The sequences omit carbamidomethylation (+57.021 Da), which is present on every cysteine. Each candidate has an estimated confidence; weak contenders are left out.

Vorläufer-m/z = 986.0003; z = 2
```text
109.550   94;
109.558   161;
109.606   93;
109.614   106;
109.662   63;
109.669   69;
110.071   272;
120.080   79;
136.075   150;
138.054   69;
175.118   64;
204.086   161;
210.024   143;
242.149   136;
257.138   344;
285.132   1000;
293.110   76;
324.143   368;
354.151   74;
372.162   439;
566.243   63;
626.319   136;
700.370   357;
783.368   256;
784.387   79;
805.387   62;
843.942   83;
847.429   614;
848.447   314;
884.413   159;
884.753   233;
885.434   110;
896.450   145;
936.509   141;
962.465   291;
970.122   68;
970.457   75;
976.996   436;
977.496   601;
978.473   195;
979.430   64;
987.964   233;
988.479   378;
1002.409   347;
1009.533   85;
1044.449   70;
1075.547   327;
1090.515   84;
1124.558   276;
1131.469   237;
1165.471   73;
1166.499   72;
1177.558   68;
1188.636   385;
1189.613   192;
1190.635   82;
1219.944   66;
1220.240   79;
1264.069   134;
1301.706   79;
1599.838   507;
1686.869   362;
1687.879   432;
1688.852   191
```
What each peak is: Imm-H = 110.071 | Imm-F = 120.080 | y1 = 175.118 | a2 = 257.138 | b2 = 285.132 | b3-H2O = 354.151 | b3 = 372.162 | y8 = 700.370 | b7 = 783.368 | b15^2+ = 784.387 | y17^2+ = 843.942 | y9 = 847.429 | b8 = 896.450 | y10 = 962.465 | precursor-H2O^2+ = 976.996 | precursor-NH3^2+ = 977.496 | b9 = 1009.533 | y11 = 1075.547 | b10 = 1124.558 | y12 = 1188.636 | y13 = 1301.706 | y16 = 1599.838 | y17 = 1686.869 | y17 isotope = 1687.879
Proposed peptide: HFSPSNIILDFPAAGSAAR
Probability: 0.99
Elemental formula: C89H135N25O26
Theoretical neutral mass: 1970.0010 Da
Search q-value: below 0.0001
Protein's organism: Homo sapiens
Observed mass: 1969.986 Da
Specificity: one end was not made by the enzyme

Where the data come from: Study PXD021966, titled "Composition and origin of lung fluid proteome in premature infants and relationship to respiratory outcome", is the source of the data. Organism(s): Homo sapiens. Recorded for this sample: material: tracheal aspirate; clinical group: intubated premature infant with lung injury. Protein cleavage by trypsin. MS instrument: Q Exactive | fragmentation: HCD.